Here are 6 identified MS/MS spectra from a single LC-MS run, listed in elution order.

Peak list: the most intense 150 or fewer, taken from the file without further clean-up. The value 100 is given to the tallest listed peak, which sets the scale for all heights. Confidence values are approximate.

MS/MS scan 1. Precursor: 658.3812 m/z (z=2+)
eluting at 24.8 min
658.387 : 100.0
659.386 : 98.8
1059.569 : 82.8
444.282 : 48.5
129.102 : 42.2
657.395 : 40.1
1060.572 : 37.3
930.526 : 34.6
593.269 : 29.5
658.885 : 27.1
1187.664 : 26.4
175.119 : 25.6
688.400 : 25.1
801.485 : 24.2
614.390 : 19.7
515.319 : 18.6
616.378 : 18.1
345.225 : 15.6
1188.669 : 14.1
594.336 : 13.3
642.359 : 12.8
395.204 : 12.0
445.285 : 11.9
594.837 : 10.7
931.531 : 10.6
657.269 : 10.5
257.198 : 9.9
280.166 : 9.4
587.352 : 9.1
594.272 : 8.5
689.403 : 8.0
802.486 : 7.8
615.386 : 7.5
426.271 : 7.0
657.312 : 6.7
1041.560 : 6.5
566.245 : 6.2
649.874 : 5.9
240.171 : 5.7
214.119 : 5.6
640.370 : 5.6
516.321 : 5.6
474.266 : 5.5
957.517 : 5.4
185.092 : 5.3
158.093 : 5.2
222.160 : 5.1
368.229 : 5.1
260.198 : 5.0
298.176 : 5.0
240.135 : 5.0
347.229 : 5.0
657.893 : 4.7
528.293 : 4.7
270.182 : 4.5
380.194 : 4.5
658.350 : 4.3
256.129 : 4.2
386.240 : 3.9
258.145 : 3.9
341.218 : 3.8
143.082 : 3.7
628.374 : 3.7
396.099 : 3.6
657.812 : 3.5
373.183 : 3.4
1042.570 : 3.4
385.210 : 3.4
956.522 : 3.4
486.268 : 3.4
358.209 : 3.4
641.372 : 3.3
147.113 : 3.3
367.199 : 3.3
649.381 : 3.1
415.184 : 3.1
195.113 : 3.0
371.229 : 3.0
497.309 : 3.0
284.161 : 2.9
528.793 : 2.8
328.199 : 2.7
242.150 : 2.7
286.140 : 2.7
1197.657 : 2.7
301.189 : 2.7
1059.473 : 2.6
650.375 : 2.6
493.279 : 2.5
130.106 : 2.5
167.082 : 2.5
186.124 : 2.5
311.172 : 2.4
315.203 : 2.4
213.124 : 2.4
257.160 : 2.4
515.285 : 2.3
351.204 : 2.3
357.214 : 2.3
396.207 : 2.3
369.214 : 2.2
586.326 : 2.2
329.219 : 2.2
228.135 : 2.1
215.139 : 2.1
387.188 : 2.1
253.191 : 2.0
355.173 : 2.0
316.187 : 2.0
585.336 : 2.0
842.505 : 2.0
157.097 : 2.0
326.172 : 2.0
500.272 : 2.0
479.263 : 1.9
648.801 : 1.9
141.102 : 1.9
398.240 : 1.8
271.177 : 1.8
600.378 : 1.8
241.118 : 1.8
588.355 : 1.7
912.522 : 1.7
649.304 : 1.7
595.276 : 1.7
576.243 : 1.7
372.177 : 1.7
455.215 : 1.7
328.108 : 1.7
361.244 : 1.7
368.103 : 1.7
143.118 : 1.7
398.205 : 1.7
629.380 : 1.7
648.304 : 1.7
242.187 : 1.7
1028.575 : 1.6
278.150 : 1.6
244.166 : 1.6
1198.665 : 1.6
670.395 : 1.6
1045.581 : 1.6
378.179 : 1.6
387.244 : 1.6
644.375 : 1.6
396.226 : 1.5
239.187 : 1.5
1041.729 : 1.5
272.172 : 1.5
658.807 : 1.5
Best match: KKEELTLEGIR (99%)
Cleavages seen: 9 of 10
Source protein: Eukaryotic initiation factor 4A-I (EIF4A1, P60842)
Measured neutral mass: 1314.748 Da
Assignments: parent++ = 658.39, y9+ = 1059.57, y9+ 13C = 1060.57, y8+ = 930.53, parent++ 13C = 658.89, y10+ = 1187.66, y1+ = 175.12, y6+ = 688.40, y7+ = 801.49, y3+ = 345.23, y10+ 13C = 1188.67, y10++ = 594.34, y10++ 13C = 594.84, y8+ 13C = 931.53, b2+ = 257.20, y5+ = 587.35, y6+ 13C = 689.40, y7+ 13C = 802.49, y9-H2O+ = 1041.56, parent-NH3++ = 649.87, b2-NH3+ = 240.17, y4+ = 474.27, y1-NH3+ = 158.09, b3-H2O+ = 368.23, int. KE-H2O = 240.14, b3+ = 386.24, int. KE = 258.15, y9-H2O+ 13C = 1042.57, parent-H2O++ = 649.38, y3-NH3+ = 328.20, parent-NH3++ 13C = 650.38, b4+ = 515.29, b3-NH3+ = 369.21, int. LT = 215.14, int. KEE = 387.19, y10-H2O++ = 585.34, b7+ = 842.51, int. KEEL = 500.27, y2-NH3+ = 271.18, y5+ 13C = 588.36, y8-H2O+ = 912.52, int. EEL = 372.18, y6-H2O+ = 670.40, b3+ 13C = 387.24, b2-H2O+ = 239.19

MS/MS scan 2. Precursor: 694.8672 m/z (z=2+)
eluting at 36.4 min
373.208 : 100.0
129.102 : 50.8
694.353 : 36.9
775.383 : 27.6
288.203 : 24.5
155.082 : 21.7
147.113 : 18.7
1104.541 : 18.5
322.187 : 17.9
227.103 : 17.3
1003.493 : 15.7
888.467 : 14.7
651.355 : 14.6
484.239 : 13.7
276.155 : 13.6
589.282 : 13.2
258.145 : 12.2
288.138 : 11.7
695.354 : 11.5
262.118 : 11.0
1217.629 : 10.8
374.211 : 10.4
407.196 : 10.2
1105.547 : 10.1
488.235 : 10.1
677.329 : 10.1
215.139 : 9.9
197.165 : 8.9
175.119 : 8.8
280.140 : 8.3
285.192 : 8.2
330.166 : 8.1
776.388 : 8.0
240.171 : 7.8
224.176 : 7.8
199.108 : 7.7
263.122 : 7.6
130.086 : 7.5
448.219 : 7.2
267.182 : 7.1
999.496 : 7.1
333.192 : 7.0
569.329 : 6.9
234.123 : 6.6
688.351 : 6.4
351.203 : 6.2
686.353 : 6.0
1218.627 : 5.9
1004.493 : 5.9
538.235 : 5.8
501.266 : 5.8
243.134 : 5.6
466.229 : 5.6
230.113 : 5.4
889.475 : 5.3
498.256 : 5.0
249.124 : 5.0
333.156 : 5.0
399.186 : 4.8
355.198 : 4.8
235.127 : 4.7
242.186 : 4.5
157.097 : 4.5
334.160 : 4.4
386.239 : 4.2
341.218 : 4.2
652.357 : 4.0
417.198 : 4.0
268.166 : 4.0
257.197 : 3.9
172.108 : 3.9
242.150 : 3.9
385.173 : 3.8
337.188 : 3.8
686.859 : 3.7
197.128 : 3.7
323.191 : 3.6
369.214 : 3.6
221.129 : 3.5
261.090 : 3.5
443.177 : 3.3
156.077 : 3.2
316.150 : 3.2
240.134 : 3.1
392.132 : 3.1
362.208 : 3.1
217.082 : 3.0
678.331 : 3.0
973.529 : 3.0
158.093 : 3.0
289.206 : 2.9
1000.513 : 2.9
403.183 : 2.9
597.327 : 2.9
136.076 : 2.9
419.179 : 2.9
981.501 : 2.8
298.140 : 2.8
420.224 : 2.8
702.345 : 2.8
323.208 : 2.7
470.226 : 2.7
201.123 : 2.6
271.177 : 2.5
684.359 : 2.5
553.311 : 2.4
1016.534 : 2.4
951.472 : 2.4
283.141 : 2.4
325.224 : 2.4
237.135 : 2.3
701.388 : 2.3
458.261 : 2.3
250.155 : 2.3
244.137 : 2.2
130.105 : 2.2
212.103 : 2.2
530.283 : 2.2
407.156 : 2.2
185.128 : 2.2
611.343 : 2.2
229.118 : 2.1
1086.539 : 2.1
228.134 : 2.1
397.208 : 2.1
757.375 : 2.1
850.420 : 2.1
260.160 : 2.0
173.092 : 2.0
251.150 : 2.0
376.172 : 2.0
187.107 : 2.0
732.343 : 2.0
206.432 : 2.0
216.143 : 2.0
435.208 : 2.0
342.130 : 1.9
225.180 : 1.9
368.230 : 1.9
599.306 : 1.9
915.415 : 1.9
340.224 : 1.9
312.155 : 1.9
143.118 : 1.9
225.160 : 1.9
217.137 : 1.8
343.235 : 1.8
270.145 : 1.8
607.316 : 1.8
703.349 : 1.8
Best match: (+43.01)-KLTDISVTDPEK (99%)
Cleavages seen: 11 of 11
Source protein: U6 snRNA-associated Sm-like protein LSm2 (LSM2, Q9Y333)
Measured neutral mass: 1387.720 Da
Assignments: y3+ = 373.21, y1-H2O+ = 129.10, y7+ = 775.38, y1+ = 147.11, y10+ = 1104.54, int. PE = 227.10, y9+ = 1003.49, y8+ = 888.47, b4-NH3+ = 484.24, y2+ = 276.16, y5+ = 589.28, y2-H2O+ = 258.15, y11+ = 1217.63, y3+ 13C = 374.21, y10+ 13C = 1105.55, y4+ = 488.24, int. LT = 215.14, b2+ = 285.19, int. LTD = 330.17, y7+ 13C = 776.39, int. PE-CO = 199.11, y1-NH3+ = 130.09, b2-H2O+ = 267.18, b9-NH3+ = 999.50, y6+ = 688.35, parent-NH3++ = 686.35, y11+ 13C = 1218.63, y9+ 13C = 1004.49, b4+ = 501.27, y8+ 13C = 889.48, y3-H2O+ = 355.20, b3+ = 386.24, int. TDIS = 417.20, b2-NH3+ = 268.17, a2+ = 257.20, b1+ = 172.11, parent-NH3++ 13C = 686.86, int. LT-H2O = 197.13, b3-NH3+ = 369.21, int. TDPE = 443.18, int. DIS = 316.15, int. TD = 217.08, int. SVTD = 403.18, b5-NH3+ = 597.33, int. DIS-H2O = 298.14, y4-H2O+ = 470.23, int. IS = 201.12, b6-NH3+ = 684.36, b9+ = 1016.53, b6+ = 701.39, y1-H2O+ 13C = 130.11, int. DI = 229.12, y10-H2O+ = 1086.54, y7-H2O+ = 757.38, int. SV = 187.11, int. LT 13C = 216.14, int. DPE = 342.13, b3-H2O+ = 368.23, int. LTD-H2O = 312.16

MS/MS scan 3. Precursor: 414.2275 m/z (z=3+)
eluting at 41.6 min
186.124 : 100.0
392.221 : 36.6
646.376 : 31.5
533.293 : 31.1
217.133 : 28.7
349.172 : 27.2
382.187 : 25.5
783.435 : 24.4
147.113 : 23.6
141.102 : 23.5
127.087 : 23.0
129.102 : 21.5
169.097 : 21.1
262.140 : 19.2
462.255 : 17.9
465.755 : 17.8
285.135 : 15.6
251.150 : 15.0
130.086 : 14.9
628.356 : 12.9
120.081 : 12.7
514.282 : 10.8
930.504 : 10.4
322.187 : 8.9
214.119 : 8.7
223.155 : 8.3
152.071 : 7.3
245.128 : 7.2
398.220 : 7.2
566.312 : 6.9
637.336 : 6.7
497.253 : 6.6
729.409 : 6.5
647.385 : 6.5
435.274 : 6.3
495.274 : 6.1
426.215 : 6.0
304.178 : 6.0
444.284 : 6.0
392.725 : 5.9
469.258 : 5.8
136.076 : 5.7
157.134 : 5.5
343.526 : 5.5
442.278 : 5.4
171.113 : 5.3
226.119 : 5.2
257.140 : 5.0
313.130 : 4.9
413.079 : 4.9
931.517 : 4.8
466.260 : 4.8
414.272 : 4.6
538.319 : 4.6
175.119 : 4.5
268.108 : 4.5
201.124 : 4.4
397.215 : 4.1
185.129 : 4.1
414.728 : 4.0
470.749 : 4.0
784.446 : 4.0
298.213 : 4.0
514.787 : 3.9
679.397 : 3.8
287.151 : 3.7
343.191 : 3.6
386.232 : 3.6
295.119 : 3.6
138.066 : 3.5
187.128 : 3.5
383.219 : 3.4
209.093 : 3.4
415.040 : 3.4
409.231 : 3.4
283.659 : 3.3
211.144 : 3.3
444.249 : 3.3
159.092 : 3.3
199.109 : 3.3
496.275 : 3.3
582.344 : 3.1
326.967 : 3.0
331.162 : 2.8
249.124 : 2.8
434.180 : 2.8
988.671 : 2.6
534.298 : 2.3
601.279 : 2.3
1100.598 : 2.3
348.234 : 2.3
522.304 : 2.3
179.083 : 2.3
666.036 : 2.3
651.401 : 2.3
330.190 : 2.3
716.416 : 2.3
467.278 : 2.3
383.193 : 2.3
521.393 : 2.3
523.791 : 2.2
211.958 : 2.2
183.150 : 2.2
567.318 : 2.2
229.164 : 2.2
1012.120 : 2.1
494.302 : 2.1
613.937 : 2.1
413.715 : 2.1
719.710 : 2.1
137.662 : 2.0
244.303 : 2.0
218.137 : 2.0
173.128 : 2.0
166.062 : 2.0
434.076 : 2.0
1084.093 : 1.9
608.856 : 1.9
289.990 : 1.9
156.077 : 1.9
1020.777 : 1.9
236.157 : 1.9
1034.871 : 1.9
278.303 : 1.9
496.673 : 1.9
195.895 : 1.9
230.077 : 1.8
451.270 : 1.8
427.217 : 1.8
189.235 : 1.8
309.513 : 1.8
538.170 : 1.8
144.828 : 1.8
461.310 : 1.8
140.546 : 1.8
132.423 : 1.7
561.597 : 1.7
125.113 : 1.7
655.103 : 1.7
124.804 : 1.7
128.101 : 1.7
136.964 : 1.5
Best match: NVPFHLALSDK (99%)
Cleavages seen: 9 of 10
Source protein: Rab3 GTPase-activating protein non-catalytic subunit (RAB3GAP2, Q9H2M9)
Measured neutral mass: 1239.661 Da
Assignments: a2+ = 186.12, y7++ = 392.22, y6+ = 646.38, y5+ = 533.29, int. PF-CO = 217.13, y3+ = 349.17, int. PFH = 382.19, y7+ = 783.44, y1+ = 147.11, y1-H2O+ = 129.10, y2+ = 262.14, y4+ = 462.26, y8++ = 465.76, int. FH = 285.14, int. HL = 251.15, y1-NH3+ = 130.09, imm F = 120.08, y9++ = 514.28, y8+ = 930.50, int. HLA = 322.19, b2+ = 214.12, int. HL-CO = 223.16, int. PF = 245.13, int. FHL = 398.22, int. PFHLA = 566.31, y6+ 13C = 647.39, int. HLAL = 435.27, int. PFHL = 495.27, y7++ 13C = 392.73, int. FHLA = 469.26, int. LA-CO = 157.13, int. FH-CO = 257.14, y8++ 13C = 466.26, int. LS = 201.12, int. LA = 185.13, int. LAL = 298.21, y9++ 13C = 514.79, int. PFHLAL = 679.40, y9+++ = 343.19, a2+ 13C = 187.13, y7-H2O++ = 383.22, y4-H2O+ = 444.25, int. PFHL 13C = 496.28, y3-H2O+ = 331.16, y5+ 13C = 534.30, int. PFH 13C = 383.19, int. PFHLA 13C = 567.32, int. PF-CO 13C = 218.14, int. LS-CO = 173.13

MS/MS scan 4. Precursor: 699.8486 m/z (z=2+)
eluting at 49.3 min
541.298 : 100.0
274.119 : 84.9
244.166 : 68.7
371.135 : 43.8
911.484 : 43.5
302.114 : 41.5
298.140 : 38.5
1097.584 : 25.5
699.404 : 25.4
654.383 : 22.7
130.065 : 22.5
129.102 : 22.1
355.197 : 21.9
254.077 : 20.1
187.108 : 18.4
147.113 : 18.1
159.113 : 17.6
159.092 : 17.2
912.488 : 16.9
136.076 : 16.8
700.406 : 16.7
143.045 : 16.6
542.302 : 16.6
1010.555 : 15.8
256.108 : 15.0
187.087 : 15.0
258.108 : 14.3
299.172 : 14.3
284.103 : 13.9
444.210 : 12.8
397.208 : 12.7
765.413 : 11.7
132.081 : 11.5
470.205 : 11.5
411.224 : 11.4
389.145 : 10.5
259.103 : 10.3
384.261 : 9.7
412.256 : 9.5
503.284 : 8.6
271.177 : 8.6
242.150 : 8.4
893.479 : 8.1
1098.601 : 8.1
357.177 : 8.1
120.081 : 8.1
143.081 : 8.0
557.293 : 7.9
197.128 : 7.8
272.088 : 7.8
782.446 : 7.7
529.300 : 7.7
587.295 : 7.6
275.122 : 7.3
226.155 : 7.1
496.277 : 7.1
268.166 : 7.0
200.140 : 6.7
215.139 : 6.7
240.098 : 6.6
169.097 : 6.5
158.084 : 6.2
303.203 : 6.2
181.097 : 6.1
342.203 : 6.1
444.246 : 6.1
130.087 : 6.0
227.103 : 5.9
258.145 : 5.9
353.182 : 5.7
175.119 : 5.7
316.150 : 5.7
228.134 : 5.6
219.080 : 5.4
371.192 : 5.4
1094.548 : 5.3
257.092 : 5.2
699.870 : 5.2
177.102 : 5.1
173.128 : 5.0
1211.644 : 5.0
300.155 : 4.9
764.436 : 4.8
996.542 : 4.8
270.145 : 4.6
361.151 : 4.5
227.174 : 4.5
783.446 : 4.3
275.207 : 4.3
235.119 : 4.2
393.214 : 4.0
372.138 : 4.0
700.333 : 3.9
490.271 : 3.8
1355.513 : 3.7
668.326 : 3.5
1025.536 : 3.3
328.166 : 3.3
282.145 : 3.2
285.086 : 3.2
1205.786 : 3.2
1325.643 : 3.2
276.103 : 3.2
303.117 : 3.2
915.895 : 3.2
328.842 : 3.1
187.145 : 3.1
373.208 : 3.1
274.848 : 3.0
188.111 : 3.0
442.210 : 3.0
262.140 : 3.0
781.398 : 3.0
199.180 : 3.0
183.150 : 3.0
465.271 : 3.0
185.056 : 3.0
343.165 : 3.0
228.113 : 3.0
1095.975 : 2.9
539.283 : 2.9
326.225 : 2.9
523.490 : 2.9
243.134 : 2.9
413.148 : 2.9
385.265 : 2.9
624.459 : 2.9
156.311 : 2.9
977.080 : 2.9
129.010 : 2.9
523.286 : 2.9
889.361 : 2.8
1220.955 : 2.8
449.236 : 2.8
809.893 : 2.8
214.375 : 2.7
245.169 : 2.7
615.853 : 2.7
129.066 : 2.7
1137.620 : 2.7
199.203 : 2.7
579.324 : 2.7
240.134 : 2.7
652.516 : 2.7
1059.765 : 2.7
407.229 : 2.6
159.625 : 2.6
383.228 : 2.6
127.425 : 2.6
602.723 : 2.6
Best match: N(+0.98)WSVEQLPAEPK (99%)
Cleavages seen: 10 of 11
Source protein: Receptor-type tyrosine-protein phosphatase C (PTPRC, P08575)
Measured neutral mass: 1397.683 Da
Assignments: y5+ = 541.30, a2+ = 274.12, y2+ = 244.17, b3-H2O+ = 371.14, y8+ = 911.48, b2+ = 302.11, int. PAE = 298.14, y10+ = 1097.58, y6+ = 654.38, y1-H2O+ = 129.10, y3-H2O+ = 355.20, int. SV = 187.11, y1+ = 147.11, int. SV-CO = 159.11, imm W = 159.09, y8+ 13C = 912.49, y5+ 13C = 542.30, y9+ = 1010.56, int. EQ = 258.11, b2-H2O+ = 284.10, int. SVEQ = 444.21, y7-NH3+ = 765.41, b4-H2O+ = 470.21, int. LPAE = 411.22, b3+ = 389.15, int. QL = 242.15, y8-H2O+ = 893.48, int. VEQ = 357.18, y7+ = 782.45, a2+ 13C = 275.12, y2-H2O+ = 226.16, int. EQ-H2O = 240.10, int. PA = 169.10, y4+ = 444.25, y1-NH3+ = 130.09, int. EP = 227.10, int. EQL-H2O = 353.18, int. SVE = 316.15, int. EQL = 371.19, y7-H2O+ = 764.44, a3+ = 361.15, y7+ 13C = 783.45, b3-H2O+ 13C = 372.14, b2-NH3+ = 285.09, b2+ 13C = 303.12, y3+ = 373.21, int. SV 13C = 188.11, y5-H2O+ = 523.29, y2+ 13C = 245.17

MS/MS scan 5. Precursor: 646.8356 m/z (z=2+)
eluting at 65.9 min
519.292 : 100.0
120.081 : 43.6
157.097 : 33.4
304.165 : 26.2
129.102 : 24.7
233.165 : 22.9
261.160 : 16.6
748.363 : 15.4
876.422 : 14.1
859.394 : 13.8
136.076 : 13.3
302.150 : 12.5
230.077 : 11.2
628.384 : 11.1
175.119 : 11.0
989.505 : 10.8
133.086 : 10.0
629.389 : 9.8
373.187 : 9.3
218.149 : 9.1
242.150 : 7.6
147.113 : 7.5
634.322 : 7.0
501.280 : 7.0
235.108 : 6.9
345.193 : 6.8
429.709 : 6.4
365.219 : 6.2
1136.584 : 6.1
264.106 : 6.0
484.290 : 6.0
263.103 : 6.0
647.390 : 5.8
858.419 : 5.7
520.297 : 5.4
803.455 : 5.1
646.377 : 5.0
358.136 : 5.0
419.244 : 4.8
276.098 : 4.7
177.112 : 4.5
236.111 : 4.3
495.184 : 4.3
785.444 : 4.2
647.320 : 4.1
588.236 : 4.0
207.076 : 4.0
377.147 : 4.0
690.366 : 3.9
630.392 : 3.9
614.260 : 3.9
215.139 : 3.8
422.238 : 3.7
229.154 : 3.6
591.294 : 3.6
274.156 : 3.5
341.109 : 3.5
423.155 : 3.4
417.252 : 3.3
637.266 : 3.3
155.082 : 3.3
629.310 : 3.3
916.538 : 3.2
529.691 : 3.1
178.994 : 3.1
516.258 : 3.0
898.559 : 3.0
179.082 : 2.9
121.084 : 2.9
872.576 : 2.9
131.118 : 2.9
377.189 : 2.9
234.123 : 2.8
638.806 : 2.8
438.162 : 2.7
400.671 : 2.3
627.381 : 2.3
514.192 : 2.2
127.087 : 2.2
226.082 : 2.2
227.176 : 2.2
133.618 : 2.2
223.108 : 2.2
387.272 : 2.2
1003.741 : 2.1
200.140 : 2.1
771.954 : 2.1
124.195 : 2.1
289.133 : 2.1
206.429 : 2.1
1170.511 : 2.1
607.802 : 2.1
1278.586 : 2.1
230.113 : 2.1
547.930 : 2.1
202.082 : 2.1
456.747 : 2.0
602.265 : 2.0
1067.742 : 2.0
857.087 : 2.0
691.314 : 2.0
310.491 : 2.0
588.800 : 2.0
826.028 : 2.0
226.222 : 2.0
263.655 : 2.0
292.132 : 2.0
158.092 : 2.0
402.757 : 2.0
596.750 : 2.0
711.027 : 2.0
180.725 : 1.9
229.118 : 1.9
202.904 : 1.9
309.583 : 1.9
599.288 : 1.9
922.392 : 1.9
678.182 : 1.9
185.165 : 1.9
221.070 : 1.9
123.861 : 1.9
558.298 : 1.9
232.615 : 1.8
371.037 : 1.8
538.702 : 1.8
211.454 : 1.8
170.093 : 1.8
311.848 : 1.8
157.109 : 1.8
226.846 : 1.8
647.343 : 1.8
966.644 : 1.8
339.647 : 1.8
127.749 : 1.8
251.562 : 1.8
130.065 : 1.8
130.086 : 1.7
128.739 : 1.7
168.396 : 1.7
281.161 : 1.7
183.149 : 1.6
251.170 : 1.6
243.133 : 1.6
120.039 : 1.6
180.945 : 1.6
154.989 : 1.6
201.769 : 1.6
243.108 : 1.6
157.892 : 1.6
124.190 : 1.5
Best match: (+43.01)-LFLQNDPGFAK (99%)
Cleavages seen: 10 of 10
Source protein: mRNA (2'-O-methyladenosine-N(6)-)-methyltransferase (PCIF1, Q9H4Z3)
Measured neutral mass: 1291.657 Da
Assignments: y5+ = 519.29, imm F = 120.08, b1+ = 157.10, b2+ = 304.17, a1+ = 129.10, int. FL-CO = 233.17, int. FL = 261.16, y7+ = 748.36, y8+ = 876.42, y8-NH3+ = 859.39, int. PGF = 302.15, int. ND = 230.08, y9+ = 989.51, int. PGFA = 373.19, y2+ = 218.15, int. LQ = 242.15, y1+ = 147.11, y6+ = 634.32, y8-H2O++ = 429.71, y3+ = 365.22, y10+ = 1136.58, y8-H2O+ = 858.42, y5+ 13C = 520.30, int. QND = 358.14, y4+ = 422.24, b3+ = 417.25, int. PG = 155.08, imm F 13C = 121.08, int. PG-CO = 127.09, y2-H2O+ = 200.14, int. ND-CO = 202.08, y1-NH3+ = 130.09, int. QN = 243.11

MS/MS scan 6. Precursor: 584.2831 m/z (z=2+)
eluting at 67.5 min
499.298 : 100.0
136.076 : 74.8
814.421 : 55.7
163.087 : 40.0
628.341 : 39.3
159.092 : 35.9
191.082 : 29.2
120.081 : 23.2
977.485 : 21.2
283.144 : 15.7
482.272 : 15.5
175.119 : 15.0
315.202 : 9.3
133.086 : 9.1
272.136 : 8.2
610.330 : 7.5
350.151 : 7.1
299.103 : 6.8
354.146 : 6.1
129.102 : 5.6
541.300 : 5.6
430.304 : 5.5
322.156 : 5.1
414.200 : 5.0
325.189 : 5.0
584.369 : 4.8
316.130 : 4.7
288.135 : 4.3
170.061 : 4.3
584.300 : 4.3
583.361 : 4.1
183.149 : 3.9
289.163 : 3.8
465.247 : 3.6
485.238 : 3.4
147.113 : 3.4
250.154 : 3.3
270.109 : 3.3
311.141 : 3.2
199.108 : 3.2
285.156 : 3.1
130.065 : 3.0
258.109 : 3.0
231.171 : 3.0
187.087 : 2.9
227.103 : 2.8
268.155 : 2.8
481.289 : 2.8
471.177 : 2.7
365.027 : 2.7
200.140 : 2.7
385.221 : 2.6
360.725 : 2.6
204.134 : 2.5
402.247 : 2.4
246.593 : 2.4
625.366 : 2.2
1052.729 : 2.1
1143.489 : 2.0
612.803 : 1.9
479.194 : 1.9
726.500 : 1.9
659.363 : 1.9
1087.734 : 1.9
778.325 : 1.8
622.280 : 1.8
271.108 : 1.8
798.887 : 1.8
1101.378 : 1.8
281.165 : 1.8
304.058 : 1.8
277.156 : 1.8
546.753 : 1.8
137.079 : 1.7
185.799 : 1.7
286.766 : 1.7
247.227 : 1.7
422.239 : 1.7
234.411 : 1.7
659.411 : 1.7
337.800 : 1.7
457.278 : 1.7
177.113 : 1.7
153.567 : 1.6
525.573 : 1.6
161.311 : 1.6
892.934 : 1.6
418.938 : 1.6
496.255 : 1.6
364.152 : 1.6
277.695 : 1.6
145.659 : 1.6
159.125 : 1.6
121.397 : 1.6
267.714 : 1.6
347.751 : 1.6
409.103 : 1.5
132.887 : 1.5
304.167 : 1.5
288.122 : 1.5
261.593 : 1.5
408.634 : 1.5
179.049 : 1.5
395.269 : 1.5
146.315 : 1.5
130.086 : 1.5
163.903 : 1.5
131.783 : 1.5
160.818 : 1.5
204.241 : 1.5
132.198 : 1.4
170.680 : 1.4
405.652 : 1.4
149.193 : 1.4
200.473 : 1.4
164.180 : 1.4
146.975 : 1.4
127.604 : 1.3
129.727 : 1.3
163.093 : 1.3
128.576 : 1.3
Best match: (+43.01)-FYWEPLNR (99%)
Cleavages seen: 7 of 7
Source protein: Pyridoxine-5'-phosphate oxidase (PNPO, Q9NVS9)
Measured neutral mass: 1166.552 Da
Assignments: y4+ = 499.30, imm Y = 136.08, y6+ = 814.42, a1+ = 163.09, y5+ = 628.34, imm W = 159.09, b1+ = 191.08, imm F = 120.08, y7+ = 977.49, y4-NH3+ = 482.27, y1+ = 175.12, y2-NH3+ = 272.14, y5-H2O+ = 610.33, int. YW = 350.15, b2+ = 354.15, int. YW-CO = 322.16, int. PLN = 325.19, int. WE = 316.13, int. WE-CO = 288.14, y2+ = 289.16, y4++ = 250.15, int. EP-CO = 199.11, int. EP = 227.10, y4-H2O+ = 481.29, y3-NH3+ = 385.22, y3+ = 402.25, int. YWE = 479.19, imm Y 13C = 137.08

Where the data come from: Sample origin: Homo sapiens. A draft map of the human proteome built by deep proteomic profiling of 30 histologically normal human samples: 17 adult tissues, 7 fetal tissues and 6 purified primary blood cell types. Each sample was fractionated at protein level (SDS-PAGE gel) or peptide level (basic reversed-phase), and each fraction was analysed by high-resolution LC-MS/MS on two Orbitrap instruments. Fragmentation used: HCD.